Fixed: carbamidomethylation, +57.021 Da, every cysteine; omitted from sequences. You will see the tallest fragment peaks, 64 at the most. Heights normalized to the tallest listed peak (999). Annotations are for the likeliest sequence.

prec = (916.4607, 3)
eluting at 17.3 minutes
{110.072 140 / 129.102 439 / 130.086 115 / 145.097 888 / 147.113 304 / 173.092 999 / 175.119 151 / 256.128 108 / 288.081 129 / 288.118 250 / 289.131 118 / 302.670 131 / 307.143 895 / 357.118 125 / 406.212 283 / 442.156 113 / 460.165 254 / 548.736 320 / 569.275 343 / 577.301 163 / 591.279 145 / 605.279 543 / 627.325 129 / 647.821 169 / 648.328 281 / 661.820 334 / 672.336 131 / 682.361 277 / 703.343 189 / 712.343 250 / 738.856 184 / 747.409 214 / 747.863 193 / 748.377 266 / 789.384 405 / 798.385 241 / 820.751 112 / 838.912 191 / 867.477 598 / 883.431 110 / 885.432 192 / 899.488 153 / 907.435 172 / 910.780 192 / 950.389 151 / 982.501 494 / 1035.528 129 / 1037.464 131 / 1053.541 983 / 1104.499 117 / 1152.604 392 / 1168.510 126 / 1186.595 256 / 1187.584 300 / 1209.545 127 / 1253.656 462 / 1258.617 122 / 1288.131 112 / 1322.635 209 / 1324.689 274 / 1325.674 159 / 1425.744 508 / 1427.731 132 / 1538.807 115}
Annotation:
m/z 147.113: y1
m/z 307.143: y2
m/z 406.212: y3
m/z 569.275: y4
m/z 682.361: y5
m/z 867.477: y7
m/z 982.501: y8
m/z 1053.541: y9
m/z 1152.604: y10
m/z 1253.656: y11
m/z 627.325: y11^2
m/z 1324.689: y12
m/z 1425.744: y13
m/z 1538.807: y14
m/z 820.751: y23^3
m/z 1288.131: y24^2
m/z 173.092: b2
m/z 288.118: b3
m/z 460.165: b5
m/z 548.736: b11^2
m/z 1209.545: b12
m/z 605.279: b12^2
m/z 1322.635: b13
m/z 661.820: b13^2
m/z 712.343: b14^2
m/z 747.863: b15^2
m/z 798.385: b16^2
m/z 883.431: b18^2
m/z 129.102: y1-H2O
m/z 130.086: y1-NH3
m/z 289.131: y2-H2O
m/z 1035.528: y9-H2O
m/z 442.156: b5-H2O
m/z 950.389: b10-H2O
m/z 703.343: b14-H2O^2
m/z 738.856: b15-H2O^2
m/z 789.384: b16-H2O^2
m/z 838.912: b17-H2O^2
m/z 145.097: a2
m/z 910.780: parent-NH3^3
m/z 288.081: int. DGD
m/z 110.072: imm(H)
Possible sequences:
1. TADGDEGGKHQLITATVADGKLYVCK (99%)
PTMs: only the fixed ones; Theoretical neutral mass: 2746.3596 Da; Matched intensity: 78%; Bonds covered: 17 of 25; Protein: 23 kDa subunit of oxygen evolving system of photosystem II (LOC100827919, I1H3Y8); Observed mass: 2746.360 Da

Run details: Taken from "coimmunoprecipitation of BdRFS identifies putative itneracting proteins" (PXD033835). The sample is from Brachypodium distachyon. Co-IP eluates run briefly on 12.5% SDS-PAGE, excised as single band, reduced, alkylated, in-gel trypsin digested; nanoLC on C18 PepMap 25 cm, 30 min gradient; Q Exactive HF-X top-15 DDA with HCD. Digested with trypsin. For these spectra the fragmentation method was HCD.